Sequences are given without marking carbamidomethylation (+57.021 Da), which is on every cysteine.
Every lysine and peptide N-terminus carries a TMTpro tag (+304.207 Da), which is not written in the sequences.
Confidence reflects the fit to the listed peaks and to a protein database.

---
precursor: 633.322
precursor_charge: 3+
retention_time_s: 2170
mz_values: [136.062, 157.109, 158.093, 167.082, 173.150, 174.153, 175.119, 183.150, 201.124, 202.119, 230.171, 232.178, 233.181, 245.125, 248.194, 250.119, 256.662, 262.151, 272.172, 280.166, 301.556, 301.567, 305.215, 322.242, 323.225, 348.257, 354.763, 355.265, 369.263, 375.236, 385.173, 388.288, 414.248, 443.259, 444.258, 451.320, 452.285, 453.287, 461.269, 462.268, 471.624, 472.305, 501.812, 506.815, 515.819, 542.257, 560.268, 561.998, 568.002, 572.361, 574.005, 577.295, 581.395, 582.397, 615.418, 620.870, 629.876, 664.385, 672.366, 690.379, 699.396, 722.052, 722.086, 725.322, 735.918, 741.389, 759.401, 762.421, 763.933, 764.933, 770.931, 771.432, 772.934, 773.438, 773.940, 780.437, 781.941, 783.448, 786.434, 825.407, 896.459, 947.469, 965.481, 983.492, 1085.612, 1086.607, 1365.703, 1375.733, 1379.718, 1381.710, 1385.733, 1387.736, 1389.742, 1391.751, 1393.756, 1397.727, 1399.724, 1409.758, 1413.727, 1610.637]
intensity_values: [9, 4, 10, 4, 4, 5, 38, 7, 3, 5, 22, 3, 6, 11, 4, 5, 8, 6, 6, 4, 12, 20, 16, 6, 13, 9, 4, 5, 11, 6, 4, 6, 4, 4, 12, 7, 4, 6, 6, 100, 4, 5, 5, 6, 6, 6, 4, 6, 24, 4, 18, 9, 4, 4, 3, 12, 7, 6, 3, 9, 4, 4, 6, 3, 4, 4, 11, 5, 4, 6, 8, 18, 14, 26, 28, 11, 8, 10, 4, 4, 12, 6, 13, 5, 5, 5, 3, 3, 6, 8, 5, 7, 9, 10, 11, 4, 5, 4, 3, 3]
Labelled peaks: 462.268 [y4]; 175.119 [y1]; 305.215 [whole tag]; 444.258 [y4-H2O]; 896.459 [y8-H3PO4]; 759.401 [y7-H3PO4]; 369.263 [b1^2]; 245.125 [y2-NH3]; 158.093 [y1-NH3]; 577.295 [y5]; 690.379 [y6]; 375.236 [y3]; 262.151 [y2]; 472.305 [b3-H3PO4^2]; 560.268 [y5-NH3]; 157.109 [y1-H2O]; 672.366 [y6-H2O]
Best candidate: KS[+79.9663]HS[+79.9663]LDSLSR, probability 0.80; KS[+79.9663]HSLDS[+79.9663]LSR, probability 0.20
Species: Mus musculus

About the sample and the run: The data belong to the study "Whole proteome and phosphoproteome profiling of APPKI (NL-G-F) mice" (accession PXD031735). Material from Mus musculus was analysed. Peptides were produced with trypsin as the protease. MS instrument: Q Exactive HF | fragmentation: HCD.